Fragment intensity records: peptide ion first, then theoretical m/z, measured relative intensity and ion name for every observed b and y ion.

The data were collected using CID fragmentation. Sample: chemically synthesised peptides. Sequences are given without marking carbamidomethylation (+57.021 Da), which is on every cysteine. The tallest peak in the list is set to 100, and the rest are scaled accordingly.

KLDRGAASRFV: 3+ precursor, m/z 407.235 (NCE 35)
118.086  0.8 <y1>
179.110  0.7 <b3++>
211.132  0.6 <y3++>
242.186  6.2 <b2>
254.648  0.4 <y4++>
257.161  1.9 <b4++>
265.155  2.2 <y2>
285.672  1.2 <b5++>
290.166  1.9 <y5++>
321.190  1.5 <b6++>
325.685  1.8 <y6++>
354.195  1.3 <y7++>
356.709  2.3 <b7++>
357.213  19.0 <b3>
400.225  0.5 <b8++>
421.256  1.3 <y3>
432.246  100.0 <y8++>
478.275  2.3 <b9++>
508.288  5.4 <y4>
513.314  1.7 <b4>
570.336  0.9 <b5>
579.325  4.6 <y5>
641.373  0.5 <b6>
650.362  1.1 <y6>
707.383  5.2 <y7>
712.410  0.2 <b7>
799.442  0.1 <b8>
863.485  0.1 <y8>

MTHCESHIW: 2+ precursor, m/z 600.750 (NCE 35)
205.097  5.4 <y1>
233.095  1.1 <b2>
318.181  9.9 <y2>
330.117  0.1 <b5++>
336.161  0.2 <y5++>
370.154  4.6 <b3>
373.633  0.1 <b6++>
416.176  0.3 <y6++>
442.163  34.2 <b7++>
455.240  2.6 <y3>
484.706  100.0 <y7++>
498.705  85.3 <b8++>
530.185  3.8 <b4>
535.230  10.5 <y8++>
542.272  7.4 <y4>
659.228  7.5 <b5>
671.315  5.6 <y5>
746.260  2.6 <b6>
831.345  16.1 <y6>
883.319  24.4 <b7>
968.404  7.1 <y7>
996.403  12.0 <b8>
1069.452  1.8 <y8>

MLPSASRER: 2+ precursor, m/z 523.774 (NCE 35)
175.119  6.0 <y1>
245.132  3.3 <b2>
274.151  0.2 <y4++>
304.162  1.5 <y2>
309.670  1.0 <y5++>
342.185  0.3 <b3>
353.186  0.8 <y6++>
372.197  3.4 <b7++>
401.712  100.0 <y7++>
429.217  0.1 <b4>
458.254  5.9 <y8++>
460.263  0.8 <y3>
500.254  1.0 <b5>
547.295  2.1 <y4>
587.286  0.1 <b6>
618.332  2.0 <y5>
705.364  2.7 <y6>
743.387  2.4 <b7>
802.417  17.3 <y7>
872.429  11.6 <b8>
915.501  0.2 <y8>

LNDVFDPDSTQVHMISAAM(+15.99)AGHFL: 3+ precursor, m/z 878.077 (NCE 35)
272.648  0.1 <y5++>
279.170  0.1 <y2>
343.161  8.4 <b3>
346.165  0.2 <y6++>
381.684  0.6 <y7++>
416.229  0.7 <y3>
417.202  0.5 <y8++>
442.230  6.8 <b4>
473.251  0.7 <y4>
517.260  0.8 <y10++>
544.288  2.5 <y5>
589.298  4.9 <b5>
651.310  2.4 <y12++>
691.323  3.3 <y6>
700.844  2.0 <y13++>
704.325  16.4 <b6>
734.839  2.4 <b13++>
762.360  3.5 <y7>
764.874  3.0 <y14++>
800.359  2.4 <b14++>
801.378  1.7 <b7>
815.397  4.7 <y15++>
833.397  3.6 <y8>
856.901  11.5 <b15++>
858.913  6.0 <y16++>
900.417  0.6 <b16++>
916.405  3.5 <b8>
916.427  3.5 <y17++>
920.429  6.1 <y9>
935.936  1.5 <b17++>
964.953  80.7 <y18++>
971.454  1.1 <b18++>
1003.437  1.7 <b9>
1022.467  58.3 <y19++>
1033.514  3.6 <y10>
1044.972  1.6 <b19++>
1096.001  100.0 <y20++>
1104.484  0.6 <b10>
1109.001  2.3 <b21++>
1145.535  15.2 <y21++>
1164.554  1.6 <y11>
1177.531  3.2 <b22++>
1232.543  0.5 <b11>
1251.065  2.8 <b23++>
1260.070  2.3 <y23++>
1301.613  1.3 <y12>
1331.611  1.0 <b12>
1400.681  1.3 <y13>
1528.740  1.2 <y14>
1716.820  0.3 <y16>

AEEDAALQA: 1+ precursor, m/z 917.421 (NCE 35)
330.130  1.6 <b3>
331.198  1.7 <y3>
402.235  1.9 <y4>
445.157  3.0 <b4>
473.272  1.8 <y5>
516.194  5.0 <b5>
587.231  35.7 <b6>
588.299  2.3 <y6>
700.315  100.0 <b7>
717.341  7.1 <y7>
828.373  99.0 <b8>
846.384  0.6 <y8>

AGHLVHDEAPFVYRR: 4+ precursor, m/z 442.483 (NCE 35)
129.066  0.8 <b2>
165.433  0.1 <y3+++>
166.114  0.2 <y2++>
175.119  2.2 <y1>
205.784  0.1 <b6+++>
239.642  0.2 <b5++>
244.126  1.8 <b7+++>
266.125  3.8 <b3>
279.829  0.9 <y6+++>
287.140  0.2 <b8+++>
297.180  0.7 <y4++>
303.508  5.0 <y7+++>
308.172  13.0 <b6++>
331.220  0.3 <y2>
343.170  0.1 <b10+++>
365.685  10.2 <b7++>
370.714  0.5 <y5++>
379.209  3.1 <b4>
384.865  0.8 <y9+++>
419.240  12.7 <y6++>
425.216  38.9 <b12+++>
430.206  8.7 <b8++>
430.551  8.7 <y10+++>
454.759  15.2 <y7++>
463.574  9.7 <y11+++>
465.725  4.3 <b9++>
478.277  2.7 <b5>
479.570  0.8 <b13+++>
494.283  2.5 <y3>
501.269  24.5 <y12+++>
514.251  37.8 <b10++>
519.280  14.6 <y8++>
531.604  2.7 <b14+++>
546.955  100.0 <y13+++>
565.962  14.8 <y14+++>
576.793  33.6 <y9++>
587.786  2.0 <b11++>
593.352  0.5 <y4>
615.336  1.1 <b6>
637.320  0.8 <b12++>
645.323  5.5 <y10++>
694.857  5.5 <y11++>
730.363  0.1 <b7>
740.420  0.1 <y5>
751.399  3.2 <y12++>
796.902  0.1 <b14++>
837.473  0.1 <y6>
848.439  0.1 <y14++>
859.406  0.2 <b8>
908.510  0.1 <y7>
930.443  0.5 <b9>
1037.553  0.1 <y8>

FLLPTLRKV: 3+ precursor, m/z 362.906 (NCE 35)
118.086  0.8 <y1>
201.645  0.1 <y3++>
246.181  3.7 <y2>
258.187  2.5 <y4++>
261.160  13.6 <b2>
308.711  1.6 <y5++>
357.237  16.0 <y6++>
374.244  0.5 <b3>
402.282  0.9 <y3>
413.779  100.0 <y7++>
421.268  0.1 <b7++>
470.321  12.8 <y8++>
485.316  4.8 <b8++>
515.366  8.1 <y4>
572.344  0.3 <b5>
616.414  0.5 <y5>
713.467  0.8 <y6>
826.551  0.1 <y7>

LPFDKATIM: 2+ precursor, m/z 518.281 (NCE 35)
150.058  2.1 <y1>
211.144  5.0 <b2>
263.142  3.0 <y2>
282.165  0.1 <y5++>
301.171  0.1 <b5++>
336.689  0.2 <b6++>
339.678  0.1 <y6++>
358.213  2.2 <b3>
364.190  0.7 <y3>
387.213  3.4 <b7++>
413.212  4.5 <y7++>
435.227  11.9 <y4>
443.755  10.0 <b8++>
461.739  100.0 <y8++>
473.239  2.0 <b4>
563.322  2.3 <y5>
601.334  1.8 <b5>
672.372  2.2 <b6>
678.349  6.0 <y6>
773.419  7.6 <b7>
825.417  22.9 <y7>
886.503  13.8 <b8>
922.470  6.0 <y8>

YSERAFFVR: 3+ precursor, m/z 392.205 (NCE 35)
175.119  1.2 <y1>
211.132  1.6 <y3++>
251.103  5.4 <b2>
268.627  0.4 <b4++>
274.187  5.2 <y2>
284.666  1.6 <y4++>
304.145  1.0 <b5++>
320.184  0.2 <y5++>
377.680  5.3 <b6++>
398.235  1.3 <y6++>
421.256  14.6 <y3>
451.214  0.5 <b7++>
462.756  53.4 <y7++>
506.272  100.0 <y8++>
536.246  0.6 <b4>
568.324  1.9 <y4>
607.283  0.9 <b5>
639.361  0.5 <y5>
754.352  0.8 <b6>
901.420  0.1 <b7>

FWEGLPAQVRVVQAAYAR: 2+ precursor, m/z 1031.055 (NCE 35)
334.155  3.4 <b2>
409.219  1.6 <y3>
463.198  1.6 <b3>
480.257  2.2 <y4>
517.299  0.8 <y9++>
520.219  3.7 <b4>
551.294  4.2 <y5>
566.833  0.8 <y10++>
630.862  1.1 <y11++>
633.303  2.1 <b5>
642.348  1.2 <b11++>
666.381  1.1 <y12++>
679.352  4.3 <y6>
714.907  13.7 <y13++>
730.356  0.7 <b6>
771.449  5.3 <y14++>
778.421  10.1 <y7>
791.430  4.0 <b14++>
799.960  100.0 <y15++>
801.393  8.7 <b7>
826.949  1.8 <b15++>
864.481  4.3 <y16++>
877.489  11.7 <y8>
908.481  1.5 <b16++>
929.452  1.5 <b8>
943.999  1.3 <b17++>
957.521  6.4 <y17++>
1033.590  0.2 <y9>
1132.659  0.9 <y10>
1184.621  5.0 <b10>
1260.717  5.2 <y11>
1283.690  2.2 <b11>
1331.754  1.5 <y12>
1382.758  4.4 <b12>
1428.807  2.6 <y13>
1510.817  4.2 <b13>
1581.854  6.8 <b14>
1598.912  0.4 <y15>
1652.891  2.7 <b15>
1727.955  0.4 <y16>
1815.954  2.2 <b16>
1886.991  9.0 <b17>
1914.034  0.3 <y17>